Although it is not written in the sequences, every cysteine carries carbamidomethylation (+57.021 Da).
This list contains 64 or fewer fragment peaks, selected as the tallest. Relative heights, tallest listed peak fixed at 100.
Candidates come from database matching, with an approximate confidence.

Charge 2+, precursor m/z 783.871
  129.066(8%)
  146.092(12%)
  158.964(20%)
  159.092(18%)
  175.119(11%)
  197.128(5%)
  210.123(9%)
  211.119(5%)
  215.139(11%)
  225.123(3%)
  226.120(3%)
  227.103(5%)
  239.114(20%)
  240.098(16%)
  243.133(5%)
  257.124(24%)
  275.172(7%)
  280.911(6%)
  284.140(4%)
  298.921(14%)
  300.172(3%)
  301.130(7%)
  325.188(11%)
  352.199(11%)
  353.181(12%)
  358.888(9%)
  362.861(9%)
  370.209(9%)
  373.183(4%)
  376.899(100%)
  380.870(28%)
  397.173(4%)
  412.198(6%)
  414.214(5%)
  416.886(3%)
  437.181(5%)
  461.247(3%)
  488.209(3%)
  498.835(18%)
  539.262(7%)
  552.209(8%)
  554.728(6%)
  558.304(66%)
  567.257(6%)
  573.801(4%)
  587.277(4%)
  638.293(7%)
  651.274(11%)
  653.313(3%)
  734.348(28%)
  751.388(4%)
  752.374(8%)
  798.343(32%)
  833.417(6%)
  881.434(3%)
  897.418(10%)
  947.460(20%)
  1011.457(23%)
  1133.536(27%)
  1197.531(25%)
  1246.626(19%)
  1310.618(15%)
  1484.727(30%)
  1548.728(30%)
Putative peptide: QQIWNVFVDM(ox)DR (prob. 99%)
Molecular formula: C69H103N19O21S | Theoretical neutral mass: 1565.7297 Da | Share of listed intensity explained: 45% | Bonds covered: 9 of 11 | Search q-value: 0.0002 | From protein: Blue (type 1) copper domain-containing protein (NVIE_024190, A0A060HJE2) | Location: 160-171 | Organism: Nitrososphaera viennensis | Neutral mass: 1565.727 Da | Residues whose order the peaks leave open: M10-D11
Ion assignments:
798.343 y_6
734.348 y_6-CH4SO
1133.536 y_9-CH4SO
1197.531 y_9
257.124 b_2
1011.457 y_8
239.114 b_2-H2O
947.460 y_8-CH4SO
1246.626 y_10-CH4SO
159.092 imm. W
240.098 b_2-NH3
1310.618 y_10
353.181 b_3-NH3
175.119 y_1
352.199 b_3-H2O
651.274 y_5
897.418 y_7
370.209 b_3
752.374 b_6-NH3
552.209 y_4
539.262 b_4-NH3
833.417 y_7-CH4SO
437.181 y_3
414.214 int. IWN
587.277 y_5-CH4SO
373.183 y_3-CH4SO
751.388 b_6-H2O
488.209 y_4-CH4SO

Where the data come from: Source species: Nitrososphaera viennensis EN76. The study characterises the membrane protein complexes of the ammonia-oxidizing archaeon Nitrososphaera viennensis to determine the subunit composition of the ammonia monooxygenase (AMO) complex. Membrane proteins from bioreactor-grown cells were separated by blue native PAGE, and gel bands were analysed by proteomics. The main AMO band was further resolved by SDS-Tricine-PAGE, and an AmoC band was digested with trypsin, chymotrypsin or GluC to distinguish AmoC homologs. Sample conditions: strain: EN76; material: membrane fraction; medium: freshwater medium with ammonium chloride and pyruvate; setting: continuous bioreactor culture; extract: n-dodecyl-beta-D-maltoside solubilised membrane proteins, gel bands. The protease used was trypsin. The measurements were made on Q Exactive HF. Fragment peaks have been charge-reduced to 1+ wherever their charge could be determined.